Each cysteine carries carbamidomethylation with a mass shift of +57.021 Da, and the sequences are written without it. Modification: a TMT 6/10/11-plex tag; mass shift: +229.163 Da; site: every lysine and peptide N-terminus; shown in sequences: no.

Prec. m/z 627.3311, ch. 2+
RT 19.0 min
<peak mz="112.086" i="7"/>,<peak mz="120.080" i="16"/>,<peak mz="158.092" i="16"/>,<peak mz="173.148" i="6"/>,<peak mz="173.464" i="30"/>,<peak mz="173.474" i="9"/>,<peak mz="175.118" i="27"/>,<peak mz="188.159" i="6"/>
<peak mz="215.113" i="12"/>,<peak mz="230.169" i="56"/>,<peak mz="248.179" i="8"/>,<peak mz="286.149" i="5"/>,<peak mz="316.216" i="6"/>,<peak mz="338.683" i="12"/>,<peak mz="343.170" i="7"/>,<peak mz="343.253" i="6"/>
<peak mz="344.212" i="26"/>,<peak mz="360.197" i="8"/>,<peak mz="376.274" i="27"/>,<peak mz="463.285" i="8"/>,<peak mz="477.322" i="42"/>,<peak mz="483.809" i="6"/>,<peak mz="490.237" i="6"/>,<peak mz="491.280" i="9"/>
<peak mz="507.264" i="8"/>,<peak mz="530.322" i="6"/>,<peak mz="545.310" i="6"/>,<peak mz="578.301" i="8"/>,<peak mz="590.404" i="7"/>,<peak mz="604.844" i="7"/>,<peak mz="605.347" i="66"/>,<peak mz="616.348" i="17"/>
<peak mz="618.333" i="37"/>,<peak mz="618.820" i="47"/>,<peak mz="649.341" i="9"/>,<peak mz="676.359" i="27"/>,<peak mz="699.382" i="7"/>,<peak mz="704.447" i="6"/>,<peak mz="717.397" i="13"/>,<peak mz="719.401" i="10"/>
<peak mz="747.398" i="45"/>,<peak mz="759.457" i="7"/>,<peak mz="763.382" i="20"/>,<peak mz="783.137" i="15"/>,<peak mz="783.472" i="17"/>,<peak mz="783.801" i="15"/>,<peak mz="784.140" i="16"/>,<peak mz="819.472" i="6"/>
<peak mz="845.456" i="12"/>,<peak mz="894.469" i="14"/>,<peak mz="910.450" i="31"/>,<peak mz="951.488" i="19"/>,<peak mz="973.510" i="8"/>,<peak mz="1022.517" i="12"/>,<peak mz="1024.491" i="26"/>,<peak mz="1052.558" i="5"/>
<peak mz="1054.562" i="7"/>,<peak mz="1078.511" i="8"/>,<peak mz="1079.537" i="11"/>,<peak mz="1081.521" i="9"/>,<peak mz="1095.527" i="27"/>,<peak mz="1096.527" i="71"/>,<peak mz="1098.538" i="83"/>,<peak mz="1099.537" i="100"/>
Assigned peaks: 112.086 is immonium R-17, 120.080 is immonium F, 158.092 is y1-17, 175.118 is y1, 215.113 is y2-17, 230.169 is whole tag, 286.149 is y3-17, 316.216 is a1, 343.170 is y4-17, 344.212 is b1, 360.197 is y4, 463.285 is a2, 490.237 is y5-17, 491.280 is b2, 507.264 is y5, 578.301 is y6, 618.333 is precursor-18^2, 618.820 is precursor-17^2, 649.341 is y7, 676.359 is b4, 719.401 is a5, 747.398 is b5, 763.382 is y8, 894.469 is b6, 910.450 is y9, 951.488 is b7, 1022.517 is b8, 1079.537 is b9
Peptide: NFNAAFGAGR
Reliability: secure, 99%
Modified residues: only the fixed ones
Error: -3.1 ppm
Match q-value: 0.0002
Protein: Serine/threonine-protein kinase MEC1 (CTHT_0014570, G0S1R8)
Species: Chaetomium thermophilum

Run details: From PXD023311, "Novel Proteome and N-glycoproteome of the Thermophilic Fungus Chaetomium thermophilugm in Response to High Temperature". The sample was obtained from Thermochaetoides thermophila. Sample details: strain: CGMCC 3.17990; material: mycelium; medium: CCM medium; time: 3 days growth; temperature: 30, 50 and 55 °C mixed in one TMT set; fraction: 10. Peptides were produced with trypsin as the protease. Peptides were fragmented with HCD and the spectra were recorded on Q Exactive Plus.